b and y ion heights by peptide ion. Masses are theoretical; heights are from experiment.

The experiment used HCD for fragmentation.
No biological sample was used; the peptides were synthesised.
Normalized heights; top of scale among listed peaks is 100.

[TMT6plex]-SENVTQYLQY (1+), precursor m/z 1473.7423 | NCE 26
446.245	6	b2
560.288	10	b3
659.356	33	b4
760.404	26	b5
888.462	66	b6
1051.526	100	b7
1164.610	100	b8
1292.668	94	b9

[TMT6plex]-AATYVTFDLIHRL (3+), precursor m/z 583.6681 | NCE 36
213.135	3	y3²⁺
269.677	4	y4²⁺
288.203	11	y2
301.207	4	b1
326.219	3	y5²⁺
372.244	8	b2
383.732	3	y6²⁺
425.262	41	y3
457.266	4	y7²⁺
473.292	54	b3
507.790	3	y8²⁺
538.346	35	y4
636.355	100	b4
651.430	34	y5
735.424	40	b5
766.457	39	y6
836.472	15	b6
913.525	25	y7
1014.573	25	y8
1098.567	8	b8
1113.641	2	y9
1211.651	1	b9

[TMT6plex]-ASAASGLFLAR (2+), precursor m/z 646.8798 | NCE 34
175.119	100	y1
246.156	10	y2
301.207	55	b1
359.240	5	y3
388.239	34	b2
459.276	30	b3
506.309	5	y4
530.314	33	b4
617.346	13	b5
619.393	5	y5
674.367	65	b6
676.414	11	y6
763.446	18	y7
787.451	85	b7
834.483	20	y8
905.520	18	y9
934.520	58	b8
992.552	49	y10
1047.604	19	b9
1118.641	16	b10

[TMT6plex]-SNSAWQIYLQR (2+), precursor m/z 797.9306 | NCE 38
175.119	58	y1
303.178	15	y2
317.202	27	b1
416.262	12	y3
431.245	16	b2
518.277	28	b3
579.325	23	y4
589.314	79	b4
692.409	13	y5
775.394	42	b5
820.468	15	y6
903.452	100	b6
1006.547	21	y7
1016.536	44	b7
1077.584	14	y8
1164.616	12	y9
1179.600	21	b8
1278.659	14	y10
1292.684	5	b9
1420.742	12	b10

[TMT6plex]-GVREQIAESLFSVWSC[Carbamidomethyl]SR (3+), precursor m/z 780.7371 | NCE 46
175.119	77	y1
262.151	28	y2
271.684	26	b3²⁺
287.192	13	b1
336.206	20	b4²⁺
386.260	38	b2
400.235	51	b5²⁺
422.182	18	y3
456.777	30	b6²⁺
492.295	37	b7²⁺
509.214	41	y4
556.817	81	b8²⁺
600.333	100	b9²⁺
656.875	27	b10²⁺
671.404	38	b4
695.293	54	y5
730.409	15	b11²⁺
794.361	24	y6
799.462	14	b5
881.393	33	y7
1028.462	18	y8

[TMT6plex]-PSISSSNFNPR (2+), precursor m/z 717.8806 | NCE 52
175.119	100	y1
272.172	46	y2
386.215	5	y3
414.255	63	b2
527.339	26	b3
614.371	20	b4
701.403	11	b5
788.435	8	b6
902.478	6	b7

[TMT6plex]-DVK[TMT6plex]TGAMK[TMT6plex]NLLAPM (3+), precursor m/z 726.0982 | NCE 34
150.058	3	y1
247.111	100	y2
318.148	9	y3
345.197	14	b1
401.265	4	b3²⁺
444.266	4	b2
451.789	3	b4²⁺
480.300	4	b5²⁺
515.818	6	b6²⁺
581.339	3	b7²⁺
759.968	3	b8²⁺
801.523	2	b3
816.989	12	b9²⁺
873.531	13	b10²⁺
930.073	9	b11²⁺
965.592	6	b12²⁺
1030.630	1	b6

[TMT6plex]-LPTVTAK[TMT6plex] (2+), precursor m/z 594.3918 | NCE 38
343.254	100	b1
376.276	22	y1
423.268	3	y6²⁺
440.307	2	b2
447.313	16	y2
541.355	5	b3
548.361	23	y3
640.423	4	b4
647.429	9	y4
741.471	3	b5
748.477	5	y5
812.508	1	b6
845.529	59	y6

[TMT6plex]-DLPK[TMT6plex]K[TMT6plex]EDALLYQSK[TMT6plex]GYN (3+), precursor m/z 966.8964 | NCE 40
133.061	2	y1
296.124	1	y2
345.197	100	b1
458.281	27	b2
555.334	4	b3
635.429	3	b5²⁺
693.385	5	y10²⁺
699.950	5	b6²⁺
710.403	6	y4
757.463	45	b7²⁺
792.982	12	b8²⁺
797.435	10	y5
849.524	11	b9²⁺
906.066	7	b10²⁺
912.592	3	b4
925.494	4	y6
987.598	3	b11²⁺
1051.627	2	b12²⁺
1088.557	6	y7
1201.641	3	y8
1385.763	3	y10
1513.919	5	b7

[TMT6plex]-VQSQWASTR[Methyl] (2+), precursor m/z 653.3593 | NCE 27
189.135	70	y1
290.182	4	y2
329.239	100	b1
377.214	12	y3
448.251	11	y4
457.297	33	b2
544.329	16	b3
634.331	18	y5
672.388	37	b4
849.421	21	y7
858.467	21	b5
929.504	23	b6
977.480	61	y8
1016.536	12	b7
1117.584	25	b8

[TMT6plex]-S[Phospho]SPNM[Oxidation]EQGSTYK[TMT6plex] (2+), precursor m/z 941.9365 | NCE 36
376.276	100	y1
397.169	41	b1
484.201	7	b2
539.339	57	y2
581.253	2	b3
640.387	40	y3
695.296	7	b4
700.340	3	y10²⁺
727.419	26	y4
784.440	58	y5
912.499	31	y6
1041.541	21	y7
1399.672	3	y10

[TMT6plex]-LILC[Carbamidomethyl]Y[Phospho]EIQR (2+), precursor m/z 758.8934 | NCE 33
175.119	67	y1
303.178	27	y2
343.254	100	b1
416.262	29	y3
456.338	80	b2
545.304	5	y4
569.422	41	b3
729.453	19	b4
788.334	11	y5
948.365	18	y6
972.483	8	b5
1061.449	62	y7
1101.525	50	b6
1174.533	49	y8
1214.609	25	b7
1342.668	25	b8

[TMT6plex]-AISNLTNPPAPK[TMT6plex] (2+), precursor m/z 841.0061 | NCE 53
301.207	100	b1
376.276	23	y1
414.291	38	b2
473.328	66	y2
501.323	27	b3
544.366	6	y3
615.366	36	b4
641.418	6	y4
728.450	8	b5
738.471	2	y5
829.498	2	b6
943.541	1	b7

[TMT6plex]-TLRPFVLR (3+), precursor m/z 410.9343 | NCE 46
175.119	100	y1
288.203	18	y2
300.705	10	b3²⁺
316.200	7	y5²⁺
331.218	74	b1
387.271	21	y3
422.766	8	b5²⁺
444.302	23	b2
450.793	3	y7²⁺
534.340	26	y4
631.393	46	y5